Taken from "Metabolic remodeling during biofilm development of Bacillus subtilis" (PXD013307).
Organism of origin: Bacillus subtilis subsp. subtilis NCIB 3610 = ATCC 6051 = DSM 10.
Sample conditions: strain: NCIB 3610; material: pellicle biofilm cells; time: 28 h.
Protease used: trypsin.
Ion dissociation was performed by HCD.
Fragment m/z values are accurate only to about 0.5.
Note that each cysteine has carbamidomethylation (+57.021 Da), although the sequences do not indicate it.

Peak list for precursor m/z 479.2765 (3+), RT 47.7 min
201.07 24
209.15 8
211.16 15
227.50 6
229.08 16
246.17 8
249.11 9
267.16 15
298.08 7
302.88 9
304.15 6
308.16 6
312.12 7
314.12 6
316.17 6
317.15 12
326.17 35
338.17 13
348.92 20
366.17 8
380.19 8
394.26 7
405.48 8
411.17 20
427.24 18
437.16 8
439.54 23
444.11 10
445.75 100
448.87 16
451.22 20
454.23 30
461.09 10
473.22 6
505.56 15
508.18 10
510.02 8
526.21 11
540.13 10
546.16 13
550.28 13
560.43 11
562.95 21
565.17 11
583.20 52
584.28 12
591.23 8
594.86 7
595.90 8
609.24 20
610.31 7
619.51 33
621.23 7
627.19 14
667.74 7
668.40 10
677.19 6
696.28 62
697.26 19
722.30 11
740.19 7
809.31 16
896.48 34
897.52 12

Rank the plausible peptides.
{"TPLDISIIEHAVK": "99%"}

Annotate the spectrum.
227.50,y4++
229.08,y2-NH3+
246.17,y2+
312.12,b3+
314.12,b6++
317.15,y3+
348.92,y6++
405.48,y7++
427.24,b4+ or b8++
437.16,y4-NH3+
445.75,y12+++
448.87,y8++
454.23,y4+
473.22,p-H2O+++
505.56,y9++
540.13,b5+
560.43,b10++
562.95,y10++
565.17,y5-H2O+
583.20,y5+
584.28,y5+ M+1
595.90,b11++
609.24,b6-H2O+
610.31,b6-H2O+ M+1
619.51,y11++
627.19,b6+
667.74,y12++
696.28,y6+
697.26,y6+ M+1
740.19,b7+
809.31,y7+
896.48,y8+
897.52,y8+ M+1

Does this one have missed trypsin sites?
Zero missed sites.